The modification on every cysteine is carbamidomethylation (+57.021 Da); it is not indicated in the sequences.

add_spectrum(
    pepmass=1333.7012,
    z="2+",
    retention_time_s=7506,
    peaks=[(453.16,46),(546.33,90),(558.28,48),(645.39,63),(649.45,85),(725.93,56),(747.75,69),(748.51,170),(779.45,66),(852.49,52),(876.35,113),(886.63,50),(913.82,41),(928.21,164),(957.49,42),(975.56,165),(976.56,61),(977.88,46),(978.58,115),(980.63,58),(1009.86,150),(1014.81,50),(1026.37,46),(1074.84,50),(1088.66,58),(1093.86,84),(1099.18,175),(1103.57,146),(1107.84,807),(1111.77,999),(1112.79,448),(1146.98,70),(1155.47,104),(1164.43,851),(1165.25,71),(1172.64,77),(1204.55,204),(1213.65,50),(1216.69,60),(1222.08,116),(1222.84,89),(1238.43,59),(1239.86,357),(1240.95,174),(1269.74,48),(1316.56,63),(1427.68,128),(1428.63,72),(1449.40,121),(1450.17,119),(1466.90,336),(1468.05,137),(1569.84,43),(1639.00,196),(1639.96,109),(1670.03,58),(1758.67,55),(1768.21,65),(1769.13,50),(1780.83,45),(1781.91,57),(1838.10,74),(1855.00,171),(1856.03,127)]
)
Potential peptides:
1. [Gln->pyro-Glu]-QIDIPVYSEGDQVKPQQIVTNALK [0.99]
Modified residues: cyclisation to pyroglutamate on the N-terminus | Chemical formula: C119H192N30O39 | Theoretical neutral mass: 2665.3963 Da | Bonds covered: 13 of 23 | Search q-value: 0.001 | Taxon: Staphylococcus aureus | Residues whose order the peaks leave open: Q1-I2, P5-V6, S8-E9, G10-D11, Q12-V13, Q17-I18, T20-K24
Assignments:
* 546.33 = y5
* 645.39 = y6
* 886.63 = y8
* 1014.81 = y9
* 1111.77 = y10
* 1239.86 = y11
* 1466.90 = y13
* 1639.00 = y15
* 1855.00 = y17
* 928.21 = y17^2
* 1009.86 = y18^2
* 1107.84 = y20^2
* 1164.43 = y21^2
* 1222.08 = y22^2
* 453.16 = b4
* 649.45 = b6
* 1427.68 = b13
* 1780.83 = b16
* 1838.10 = y17-17
* 1172.64 = a11
* 1112.79 = y10 M+1
* 1240.95 = y11 M+1
* 1428.63 = b13 M+1
* 1468.05 = y13 M+1
* 1639.96 = y15 M+1
* 1781.91 = b16 M+1
* 1856.03 = y17 M+1

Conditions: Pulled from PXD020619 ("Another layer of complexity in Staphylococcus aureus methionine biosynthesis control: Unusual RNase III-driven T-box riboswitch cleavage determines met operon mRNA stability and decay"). This sample is of Staphylococcus aureus subsp. aureus str. Newman origin. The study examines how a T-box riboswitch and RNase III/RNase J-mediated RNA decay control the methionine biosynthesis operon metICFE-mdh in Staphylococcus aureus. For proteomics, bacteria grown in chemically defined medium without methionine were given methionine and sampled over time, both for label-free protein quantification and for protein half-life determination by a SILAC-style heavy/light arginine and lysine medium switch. The sample: strain: Newman; material: cells; medium: chemically defined medium without methionine; treatment: methionine addition after methionine deprivation; dose: 10 mM methionine; time: 60 min after methionine addition; method: Orbitrap Elite, label-free. Proteins were proteolysed with trypsin. Peptide fragmentation: CID. Fragments were measured at unit resolution, so match them within 0.5 m/z.